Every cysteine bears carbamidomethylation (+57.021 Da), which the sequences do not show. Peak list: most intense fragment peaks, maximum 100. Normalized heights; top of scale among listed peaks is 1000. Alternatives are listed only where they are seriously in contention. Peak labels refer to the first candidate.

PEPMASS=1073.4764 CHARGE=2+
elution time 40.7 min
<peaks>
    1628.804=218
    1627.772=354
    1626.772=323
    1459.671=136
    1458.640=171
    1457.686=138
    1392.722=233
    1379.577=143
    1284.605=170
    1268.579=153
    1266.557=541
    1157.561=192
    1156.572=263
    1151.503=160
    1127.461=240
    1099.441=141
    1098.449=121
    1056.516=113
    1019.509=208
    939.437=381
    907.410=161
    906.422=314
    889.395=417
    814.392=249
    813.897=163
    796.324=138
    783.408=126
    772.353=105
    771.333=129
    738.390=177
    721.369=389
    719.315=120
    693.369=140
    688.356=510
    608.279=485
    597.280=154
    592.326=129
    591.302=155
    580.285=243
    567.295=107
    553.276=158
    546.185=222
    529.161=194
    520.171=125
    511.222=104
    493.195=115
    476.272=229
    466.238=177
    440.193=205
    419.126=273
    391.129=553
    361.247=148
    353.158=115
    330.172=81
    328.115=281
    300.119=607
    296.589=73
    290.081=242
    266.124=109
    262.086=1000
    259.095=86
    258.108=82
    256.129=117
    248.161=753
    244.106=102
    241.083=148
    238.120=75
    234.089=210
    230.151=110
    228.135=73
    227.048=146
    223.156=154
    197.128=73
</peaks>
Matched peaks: 262.086 is b2; 248.161 is y2; 391.129 is b3; 688.356 is y6; 889.395 is y7-NH3; 1627.772 is y15 13C; 1626.772 is y15; 906.422 is y7; 328.115 is int. PDD; 419.126 is int. CEE; 1156.572 is y9; 814.392 is y15^2+ 13C; 1127.461 is b11; 476.272 is y4; 546.185 is int. W[Dioxidation]PDD; 234.089 is a2; 1019.509 is y8; 1284.605 is y11; 813.897 is y15^2+; 591.302 is y5; 361.247 is y3; 520.171 is b4; 256.129 is int. PAS; 353.158 is int. SGAH; 230.151 is y2-H2O; 266.124 is int. GAH; 238.120 is int. PAS-H2O
Peptide matches: {"TCEEPASSGAHIW[Dioxidation]PDDITK": 0.90}
Calculated monoisotopic mass: 2144.9321 Da; Error: +2.9 ppm; Bonds covered: 12 of 18; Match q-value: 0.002; Neutral mass: 2144.938 Da; Order taken from the database: T1-C2, P5-S8, G9-A10, T18-K19

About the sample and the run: Sampled organism(s): Homo sapiens. Conditions of this sample: material: cells (anti-HA immunoprecipitate); genotype: HA-iRhom2 wild type; treatment: KRAS G12V expression; medium: DMEM high glucose with 10% FBS; extract: anti-HA pull-down, on-bead tryptic digest. Protease: trypsin. Acquisition: HCD on Q Exactive.